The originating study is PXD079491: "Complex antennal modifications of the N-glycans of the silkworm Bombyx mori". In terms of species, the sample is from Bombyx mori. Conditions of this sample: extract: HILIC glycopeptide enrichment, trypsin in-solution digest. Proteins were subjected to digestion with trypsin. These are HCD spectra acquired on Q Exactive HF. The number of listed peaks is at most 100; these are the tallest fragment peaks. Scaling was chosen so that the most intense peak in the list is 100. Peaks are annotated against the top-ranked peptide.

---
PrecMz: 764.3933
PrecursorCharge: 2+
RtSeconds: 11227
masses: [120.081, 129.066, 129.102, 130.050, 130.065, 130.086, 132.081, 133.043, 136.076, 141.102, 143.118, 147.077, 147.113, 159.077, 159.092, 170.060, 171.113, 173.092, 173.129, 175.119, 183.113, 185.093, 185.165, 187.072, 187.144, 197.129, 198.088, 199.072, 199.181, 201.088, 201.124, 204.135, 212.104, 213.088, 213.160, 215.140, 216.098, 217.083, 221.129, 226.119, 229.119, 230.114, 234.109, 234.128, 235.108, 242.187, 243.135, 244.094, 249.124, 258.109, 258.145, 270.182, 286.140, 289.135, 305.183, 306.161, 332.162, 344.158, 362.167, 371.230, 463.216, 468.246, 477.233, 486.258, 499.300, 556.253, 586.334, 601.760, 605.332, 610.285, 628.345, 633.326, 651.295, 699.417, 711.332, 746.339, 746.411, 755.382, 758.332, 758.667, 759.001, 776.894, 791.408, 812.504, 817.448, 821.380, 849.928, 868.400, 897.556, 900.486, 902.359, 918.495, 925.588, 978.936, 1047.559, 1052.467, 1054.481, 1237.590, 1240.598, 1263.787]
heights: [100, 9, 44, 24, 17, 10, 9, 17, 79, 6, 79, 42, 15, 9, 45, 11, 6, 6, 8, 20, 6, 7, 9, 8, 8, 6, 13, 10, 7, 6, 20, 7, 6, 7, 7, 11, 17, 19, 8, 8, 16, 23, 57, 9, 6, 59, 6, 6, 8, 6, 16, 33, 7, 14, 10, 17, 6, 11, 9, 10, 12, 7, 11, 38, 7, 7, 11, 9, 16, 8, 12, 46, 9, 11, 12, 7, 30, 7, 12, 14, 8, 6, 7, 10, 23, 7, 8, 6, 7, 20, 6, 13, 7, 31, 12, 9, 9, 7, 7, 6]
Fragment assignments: 120.081 is F immonium; 129.066 is y1-H2O; 130.050 is y1-NH3; 143.118 is a1; 147.077 is y1; 171.113 is b1; 173.092 is internal AT; 173.129 is internal VT-CO; 183.113 is internal VT-H2O; 201.124 is internal VT; 212.104 is internal TQ-H2O; 216.098 is y2-H2O; 217.083 is y2-NH3; 221.129 is internal TF-CO; 230.114 is internal TQ; 234.109 is y2; 242.187 is a2; 249.124 is internal TF; 270.182 is b2; 344.158 is y3-H2O; 362.167 is y3; 371.230 is b3; 463.216 is y4; 468.246 is b4-H2O; 477.233 is internal TDFL; 486.258 is b4; 605.332 is a5; 610.285 is y5; 633.326 is b5; 711.332 is y6; 746.411 is b6; 755.382 is precursor-H2O(2+); 817.448 is b7; 900.486 is b8-H2O; 918.495 is b8; 1047.559 is b9-H2O; 1240.598 is y11-H2O
Sequence: [Carbamidomethyl]-IVTDFLATFTQSQ
Reliability: 90%
Formula: C69H106N16O23; Monoisotopic mass: 1526.7617 Da; Precursor error: +6.8 ppm; Explained intensity: 52%; Bonds covered: 12 of 12; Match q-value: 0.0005; Taxon: Bombyx mori; Measured neutral mass: 1526.772 Da; Residues the ladder does not order: none